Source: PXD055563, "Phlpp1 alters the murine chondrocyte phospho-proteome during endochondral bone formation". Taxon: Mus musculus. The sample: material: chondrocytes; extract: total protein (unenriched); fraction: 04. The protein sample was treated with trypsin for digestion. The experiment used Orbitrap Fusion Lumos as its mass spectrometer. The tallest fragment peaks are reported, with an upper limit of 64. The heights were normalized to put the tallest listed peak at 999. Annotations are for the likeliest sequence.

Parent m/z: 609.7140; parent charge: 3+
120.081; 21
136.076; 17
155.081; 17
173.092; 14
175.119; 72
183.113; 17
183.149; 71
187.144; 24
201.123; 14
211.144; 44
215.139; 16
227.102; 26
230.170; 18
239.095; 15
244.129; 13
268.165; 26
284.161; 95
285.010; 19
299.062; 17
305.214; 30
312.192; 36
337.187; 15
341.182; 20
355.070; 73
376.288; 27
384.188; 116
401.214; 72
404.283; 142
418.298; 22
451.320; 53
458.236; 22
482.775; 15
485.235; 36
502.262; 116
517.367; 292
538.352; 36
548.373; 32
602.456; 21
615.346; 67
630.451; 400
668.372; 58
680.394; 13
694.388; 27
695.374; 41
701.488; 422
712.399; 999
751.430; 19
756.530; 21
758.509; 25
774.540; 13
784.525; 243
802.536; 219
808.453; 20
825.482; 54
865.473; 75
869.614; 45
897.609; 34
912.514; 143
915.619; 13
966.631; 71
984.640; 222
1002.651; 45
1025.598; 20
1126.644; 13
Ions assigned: 155.08 internal-AT-H2O; 173.09 internal-AT; 175.12 y1+; 183.11 internal-LS-H2O; 183.15 internal-IP-CO; 187.14 internal-TL-CO; 201.12 internal-LS; 211.14 internal-IP; 215.14 internal-TL; 227.10 internal-PE; 305.21 tag ion; 312.19 internal-PIT; 376.29 a1+; 384.19 y3-NH3+; 401.21 y3+; 404.28 b1+; 485.24 y4-NH3+; 502.26 y4+; 517.37 b2+; 602.46 a3+; 615.35 y5+; 630.45 b3+; 694.39 y6-H2O+; 695.37 y6-NH3+; 701.49 b4+; 712.40 y6+; 774.54 a5+; 784.53 b5-H2O+; 802.54 b5+; 808.45 y7-NH3+; 825.48 y7+; 897.61 b6-H2O+; 912.51 y8+; 915.62 b6+; 984.64 b7-H2O+; 1002.65 b7+; 1025.60 y9+; 1126.64 y10+
Peptide call: [TMTpro]-VLLATLSIPITPER
Estimated probability: 0.99
Lower-ranked matches: none close
Modified residues: a TMTpro tag on the N-terminus
Chemical formula: C78[13C]7H148N18[15N]2O23
Monoisotopic mass: 1826.1202 Da
Bond coverage: 12 of 13
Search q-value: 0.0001
Measured neutral mass: 1826.120 Da
Order not shown by the fragments: P12-E13